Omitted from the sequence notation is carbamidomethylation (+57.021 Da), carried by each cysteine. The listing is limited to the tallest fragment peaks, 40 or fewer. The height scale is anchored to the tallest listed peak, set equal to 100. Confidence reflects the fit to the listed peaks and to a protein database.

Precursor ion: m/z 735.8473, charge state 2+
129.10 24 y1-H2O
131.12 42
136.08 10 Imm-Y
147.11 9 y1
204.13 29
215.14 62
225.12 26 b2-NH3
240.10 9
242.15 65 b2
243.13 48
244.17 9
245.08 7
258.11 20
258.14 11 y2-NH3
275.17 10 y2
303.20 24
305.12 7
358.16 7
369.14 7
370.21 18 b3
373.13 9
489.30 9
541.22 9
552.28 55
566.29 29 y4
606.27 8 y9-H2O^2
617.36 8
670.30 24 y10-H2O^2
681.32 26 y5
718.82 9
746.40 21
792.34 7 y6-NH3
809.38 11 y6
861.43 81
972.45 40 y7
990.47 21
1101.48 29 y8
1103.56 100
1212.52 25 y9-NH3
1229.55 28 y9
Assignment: LQQEYQDYQQK
Match confidence: 0.99
Error: +0.9 ppm
Matched intensity: 40%
Backbone bonds with an ion: 8 of 10
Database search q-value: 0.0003
Organism: Psylliodes chrysocephalus

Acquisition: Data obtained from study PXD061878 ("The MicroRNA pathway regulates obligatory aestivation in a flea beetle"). Derived from Psylliodes chrysocephalus. Sample details: material: whole body, adult females (pool of 4). Proteins were subjected to digestion with trypsin. Note that the data were acquired on Q Exactive with HCD fragmentation.